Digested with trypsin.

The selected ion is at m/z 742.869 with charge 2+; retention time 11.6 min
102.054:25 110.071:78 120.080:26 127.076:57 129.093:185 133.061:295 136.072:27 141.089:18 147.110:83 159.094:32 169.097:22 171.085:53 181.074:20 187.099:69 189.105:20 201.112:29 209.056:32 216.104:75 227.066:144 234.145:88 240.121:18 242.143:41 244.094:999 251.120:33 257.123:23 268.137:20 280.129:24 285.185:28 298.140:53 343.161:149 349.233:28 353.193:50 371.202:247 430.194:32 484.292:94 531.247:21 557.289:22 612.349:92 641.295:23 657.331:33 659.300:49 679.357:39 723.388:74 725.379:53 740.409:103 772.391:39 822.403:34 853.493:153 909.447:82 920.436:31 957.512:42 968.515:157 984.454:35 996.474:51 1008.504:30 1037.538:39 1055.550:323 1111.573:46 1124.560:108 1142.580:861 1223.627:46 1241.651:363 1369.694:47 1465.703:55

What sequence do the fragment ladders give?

For precursor m/z 742.869 and charge 2+: neutral mass 1483.723 Da.

With water plus a proton (19.018) as the starting point, the y ladder from the C-terminus reads:
y2 234.145: +215.127 = a gap (could be K + S, in either order)
y3 371.202: +137.057 = H
y4 484.292: +113.090 = L/I
y5 612.349: +128.057 = Q
y6 740.409: +128.060 = Q
y7 853.493: +113.084 = L/I
y8 968.515: +115.022 = D
y9 1055.550: +87.035 = S
y10 1142.580: +87.030 = S
y11 1241.651: +99.071 = V
y12 1369.694: +128.043 = Q
Interval from the last y ion to the full peptide (MH+): 115.04 = D

b ions, from the N-terminus, starting at a proton (1.007):
b2 244.094: +243.087 = a gap (could be D + Q, or E + N, or G + W, in either order)
b3 343.161: +99.067 = V
b4 430.194: +87.033 = S

Reading, N- to C-terminus: DQVSSDLQQLH<215.127> (unresolved stretches are given as masses). L stands for leucine or isoleucine, which have the same mass.

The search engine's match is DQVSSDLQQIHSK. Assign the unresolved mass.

215.127 = SK (calculated 215.127)
Its calculated mass is 1483.727 Da, and the precursor gives 1483.723.

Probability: 0.99
Fragment assignments: 110.07 immonium H, 227.07 b(2)-NH3, 234.15 y(2), 244.09 b(2), 257.12 internal-QQ, 343.16 b(3), 353.19 y(3)-H2O, 371.20 y(3), 430.19 b(4), 484.29 y(4), 612.35 y(5), 723.39 y(6)-NH3, 740.41 y(6), 853.49 y(7), 968.52 y(8), 1037.54 y(9)-H2O, 1055.55 y(9), 1124.56 y(10)-H2O, 1142.58 y(10), 1223.63 y(11)-H2O, 1241.65 y(11), 1369.69 y(12)